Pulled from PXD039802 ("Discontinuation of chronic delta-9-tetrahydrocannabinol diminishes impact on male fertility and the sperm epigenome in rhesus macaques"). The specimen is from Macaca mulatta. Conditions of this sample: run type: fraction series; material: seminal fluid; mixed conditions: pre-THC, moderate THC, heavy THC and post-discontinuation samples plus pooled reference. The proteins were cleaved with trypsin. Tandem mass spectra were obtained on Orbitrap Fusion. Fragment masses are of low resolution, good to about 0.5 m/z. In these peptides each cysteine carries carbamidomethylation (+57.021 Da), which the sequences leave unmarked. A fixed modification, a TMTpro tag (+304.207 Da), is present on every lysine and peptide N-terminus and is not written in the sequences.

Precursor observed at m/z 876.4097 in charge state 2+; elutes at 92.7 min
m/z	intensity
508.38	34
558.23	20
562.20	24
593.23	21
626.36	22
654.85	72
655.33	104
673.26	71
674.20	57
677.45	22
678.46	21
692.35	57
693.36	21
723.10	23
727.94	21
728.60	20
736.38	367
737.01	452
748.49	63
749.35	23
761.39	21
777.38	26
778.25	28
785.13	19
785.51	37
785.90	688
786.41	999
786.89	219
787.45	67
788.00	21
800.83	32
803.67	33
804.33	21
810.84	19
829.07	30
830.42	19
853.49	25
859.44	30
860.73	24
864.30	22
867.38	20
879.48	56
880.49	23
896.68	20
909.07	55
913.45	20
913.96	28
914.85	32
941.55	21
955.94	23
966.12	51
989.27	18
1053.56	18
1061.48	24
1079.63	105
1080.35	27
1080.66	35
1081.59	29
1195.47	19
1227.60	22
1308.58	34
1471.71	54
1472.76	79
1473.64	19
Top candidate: GEADAMSLDGGYVY (0.99)
Modifications: only the fixed ones
Share of listed intensity explained: 34%
Bond coverage: 8 of 13
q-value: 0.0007
Precursor neutral mass: 1750.805 Da
Order not fixed by the main ion series: G1-D4, V13-Y14
What each peak is: y5 at 558.23, y6 at 673.26, y7 at 786.41, b4 at 677.45, b5 at 748.49, b6 at 879.48, b8 at 1079.63, b11 at 1308.58, b12 at 1471.71, y6-H2O at 655.33, b8-H2O at 1061.48, b5 13C at 749.35, b6 13C at 880.49